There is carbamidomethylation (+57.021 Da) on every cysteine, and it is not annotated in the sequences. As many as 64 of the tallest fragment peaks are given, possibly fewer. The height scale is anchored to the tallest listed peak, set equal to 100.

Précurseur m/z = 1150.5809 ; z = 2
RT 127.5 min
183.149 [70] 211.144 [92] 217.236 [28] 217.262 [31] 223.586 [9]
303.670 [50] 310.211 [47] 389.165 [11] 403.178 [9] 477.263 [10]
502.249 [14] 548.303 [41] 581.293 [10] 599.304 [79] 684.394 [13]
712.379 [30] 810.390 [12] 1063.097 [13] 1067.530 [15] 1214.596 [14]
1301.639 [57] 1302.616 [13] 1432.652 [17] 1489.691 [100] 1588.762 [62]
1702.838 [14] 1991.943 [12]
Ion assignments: 477.263 y4, 548.303 y5 +A, 810.390 y7 +FD, 1067.530 y10 +GSL, 1214.596 y11 +F, 1301.639 y12 +S, 1432.652 y13 +M, 1489.691 y14 +G, 1588.762 y15 +V, 211.144 b2 +PI, 310.211 b3 +V, 599.304 b6 +SSD, 712.379 b7 +I, 581.293 b6-H2O, 183.149 a2, 684.394 a7, 389.165 internal VSSD, 403.178 internal SSDI
Match: PIVSSDIVGMSFGSLFDATQTK
Assignment confidence: very high, 99%
Elemental formula: C102H162N24O34S | Calculated monoisotopic mass: 2299.1406 Da | Precursor error: +2.9 ppm | Bond coverage: 12 of 21 | Organism: Streptococcus mutans | Cleavage: one end was not made by the enzyme

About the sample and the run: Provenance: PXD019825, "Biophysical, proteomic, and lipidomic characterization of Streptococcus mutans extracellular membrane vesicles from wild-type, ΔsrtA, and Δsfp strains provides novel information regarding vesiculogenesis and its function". The sample was prepared from Streptococcus mutans serotype C. Recorded for this sample: material: cytoplasmic membrane; medium: Terleckyj defined medium; genotype: wild type. Protease for the digest: trypsin. Instrument = Q Exactive HF.